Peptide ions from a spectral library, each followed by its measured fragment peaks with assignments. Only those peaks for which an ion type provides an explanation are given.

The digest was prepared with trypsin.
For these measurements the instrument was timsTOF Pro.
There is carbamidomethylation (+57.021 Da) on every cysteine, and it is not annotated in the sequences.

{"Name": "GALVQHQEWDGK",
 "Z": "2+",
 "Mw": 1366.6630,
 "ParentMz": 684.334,
 "mz": [242.147, 487.225, 505.713, 514.232, 611.300, 634.285, 675.327, 675.826, 734.382, 762.341, 863.437, 899.395, 1010.448, 1027.456, 1126.505, 1164.536],
 "intensity": [22, 33, 20, 18, 16, 25, 19, 30, 21, 48, 36, 100, 17, 20, 25, 25],
 "ion": ["b3", "y4-18", "y8-17^2", "y8^2", "y10-18^2", "y5", "p-18^2", "p-17^2", "b7", "y6", "b8", "y7", "y8-17", "y8", "y9", "b10"]}
Match probability: 99%